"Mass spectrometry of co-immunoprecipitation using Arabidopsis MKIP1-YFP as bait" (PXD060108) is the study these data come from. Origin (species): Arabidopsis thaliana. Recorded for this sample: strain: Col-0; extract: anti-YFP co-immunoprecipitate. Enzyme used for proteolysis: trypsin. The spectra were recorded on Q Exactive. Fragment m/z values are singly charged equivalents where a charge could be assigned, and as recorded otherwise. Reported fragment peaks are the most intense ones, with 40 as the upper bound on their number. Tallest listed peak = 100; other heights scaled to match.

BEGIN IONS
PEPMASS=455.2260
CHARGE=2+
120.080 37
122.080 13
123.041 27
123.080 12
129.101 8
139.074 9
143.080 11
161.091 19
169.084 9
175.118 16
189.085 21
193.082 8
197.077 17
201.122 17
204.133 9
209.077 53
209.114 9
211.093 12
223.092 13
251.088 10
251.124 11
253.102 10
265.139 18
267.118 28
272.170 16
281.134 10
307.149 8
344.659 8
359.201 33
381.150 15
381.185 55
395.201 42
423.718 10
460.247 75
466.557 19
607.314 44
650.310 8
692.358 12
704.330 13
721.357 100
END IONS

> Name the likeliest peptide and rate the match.
STNFTSPR (99%)

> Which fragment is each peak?
721.357 y6 | 460.247 y4 | 607.314 y5 | 120.080 imm. F | 359.201 y3 | 189.085 b2 | 161.091 a2 | 175.118 y1 | 272.170 y2 | 704.330 y6-17

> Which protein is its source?
Protein REDUCED CHLOROPLAST COVERAGE 2 (REC2, F4JKH6), residues 1288 to 1295 (other genes whose proteins hold it: 4).

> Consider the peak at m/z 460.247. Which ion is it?
Assignment for m/z 460.247: y4, i.e. the last 4 residues (TSPR), charge 1+.

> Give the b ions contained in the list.
b2.

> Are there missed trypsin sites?
Count: 0.